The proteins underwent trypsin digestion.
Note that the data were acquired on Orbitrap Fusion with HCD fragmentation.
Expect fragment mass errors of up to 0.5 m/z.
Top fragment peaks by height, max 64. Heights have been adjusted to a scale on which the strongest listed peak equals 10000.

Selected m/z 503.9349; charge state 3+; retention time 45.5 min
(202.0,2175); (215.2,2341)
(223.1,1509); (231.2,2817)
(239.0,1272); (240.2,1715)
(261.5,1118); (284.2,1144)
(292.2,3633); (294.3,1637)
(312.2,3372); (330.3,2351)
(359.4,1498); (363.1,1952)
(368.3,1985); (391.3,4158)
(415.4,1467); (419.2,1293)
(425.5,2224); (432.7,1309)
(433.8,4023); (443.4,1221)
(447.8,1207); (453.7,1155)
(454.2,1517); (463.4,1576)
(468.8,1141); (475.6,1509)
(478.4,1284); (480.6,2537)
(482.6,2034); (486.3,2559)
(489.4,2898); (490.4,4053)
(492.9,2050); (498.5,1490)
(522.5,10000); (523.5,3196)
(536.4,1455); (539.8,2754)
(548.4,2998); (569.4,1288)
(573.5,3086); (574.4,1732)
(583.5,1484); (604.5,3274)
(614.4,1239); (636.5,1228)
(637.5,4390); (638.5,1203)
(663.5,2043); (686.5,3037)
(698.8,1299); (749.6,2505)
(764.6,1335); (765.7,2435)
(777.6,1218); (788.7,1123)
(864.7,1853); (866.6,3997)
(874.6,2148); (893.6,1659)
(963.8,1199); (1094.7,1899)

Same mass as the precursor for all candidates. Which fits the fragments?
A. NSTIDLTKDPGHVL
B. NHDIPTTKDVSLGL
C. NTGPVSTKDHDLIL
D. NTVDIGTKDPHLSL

A

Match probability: 99%
Fragment matches:
y2 231.2
y3 368.3
y4 425.5
y8++ 433.8
y9++ 490.4
y5 522.5
y5 isotope 523.5
y11++ 604.5
y6 637.5
y6 isotope 638.5
y13++ 698.8
y7 765.7
y8 866.6
y10 1094.7